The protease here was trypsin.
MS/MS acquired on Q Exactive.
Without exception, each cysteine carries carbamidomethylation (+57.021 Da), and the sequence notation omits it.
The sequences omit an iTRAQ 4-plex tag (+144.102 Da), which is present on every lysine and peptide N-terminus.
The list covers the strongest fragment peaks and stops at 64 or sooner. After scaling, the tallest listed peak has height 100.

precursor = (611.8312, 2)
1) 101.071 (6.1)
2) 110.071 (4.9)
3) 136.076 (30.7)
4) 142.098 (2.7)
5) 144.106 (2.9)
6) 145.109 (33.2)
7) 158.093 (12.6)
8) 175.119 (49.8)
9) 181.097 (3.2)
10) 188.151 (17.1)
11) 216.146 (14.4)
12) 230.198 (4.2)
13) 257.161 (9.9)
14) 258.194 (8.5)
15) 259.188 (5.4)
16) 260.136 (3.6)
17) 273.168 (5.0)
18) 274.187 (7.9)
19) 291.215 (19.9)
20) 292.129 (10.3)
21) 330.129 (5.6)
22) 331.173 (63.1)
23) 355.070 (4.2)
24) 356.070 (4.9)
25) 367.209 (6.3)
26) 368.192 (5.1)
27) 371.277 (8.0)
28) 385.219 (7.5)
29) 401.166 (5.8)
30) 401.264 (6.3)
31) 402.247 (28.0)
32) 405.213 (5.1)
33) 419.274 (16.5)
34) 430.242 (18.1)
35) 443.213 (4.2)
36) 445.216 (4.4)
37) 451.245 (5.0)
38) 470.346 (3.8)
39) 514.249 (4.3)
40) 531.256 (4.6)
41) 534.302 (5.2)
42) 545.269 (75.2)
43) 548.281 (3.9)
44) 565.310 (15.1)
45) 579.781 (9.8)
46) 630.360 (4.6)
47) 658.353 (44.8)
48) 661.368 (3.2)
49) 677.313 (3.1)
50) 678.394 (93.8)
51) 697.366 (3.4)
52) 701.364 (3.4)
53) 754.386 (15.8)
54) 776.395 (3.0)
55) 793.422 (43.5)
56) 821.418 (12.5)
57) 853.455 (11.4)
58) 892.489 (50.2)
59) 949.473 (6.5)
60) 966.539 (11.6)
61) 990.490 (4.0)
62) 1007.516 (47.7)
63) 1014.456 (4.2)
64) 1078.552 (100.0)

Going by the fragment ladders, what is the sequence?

The precursor ion at m/z 611.8312 carries charge 2+, so its neutral mass is 1221.648 Da.

y series | from C-terminus | start H2O + H+ (19.018):
y1 175.119: +156.101 = R
y2 274.187: +99.068 = V
y3 402.247: +128.060 = Q
y4 565.310: +163.063 = Y
y5 678.394: +113.084 = L/I
y6 793.422: +115.028 = D
y7 892.489: +99.067 = V
y8 1007.516: +115.027 = D
The last y ion falls 215.14 short of MH+, which corresponds to A with the terminal +144.10

b series, N-terminal residue first, counted from a proton (1.007):
b1 216.146: +215.139 = A with the terminal +144.10
b2 331.173: +115.027 = D
b3 430.242: +99.069 = V
b4 545.269: +115.027 = D
b5 658.353: +113.084 = L/I
b6 821.418: +163.065 = Y
b7 949.473: +128.055 = Q
Subtract the last b ion from the whole peptide (MH+, less water): 255.17 = maybe R + V; order not shown

Match: ADVDLYQVR, calculated mass 1221.648 Da. These steps cannot tell L from I.

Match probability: 0.99
Fragment assignments: 678.394 (y5), 545.269 (b4), 331.173 (b2), 892.489 (y7), 175.119 (y1), 1007.516 (y8), 658.353 (b5), 793.422 (y6), 145.109 (cleaved tag), 136.076 (immonium Y), 402.247 (y3), 430.242 (b3), 188.151 (a1), 565.310 (y4), 216.146 (b1), 158.093 (y1-NH3), 821.418 (b6), 292.129 (int. YQ), 257.161 (y2-NH3), 274.187 (y2), 385.219 (y3-NH3), 949.473 (b7), 101.071 (immonium Q), 330.129 (int. DVD), 405.213 (int. LYQ), 630.360 (a5), 443.213 (int. DVDL), 990.490 (y8-NH3), 548.281 (y4-NH3), 661.368 (y5-NH3), 776.395 (y6-NH3)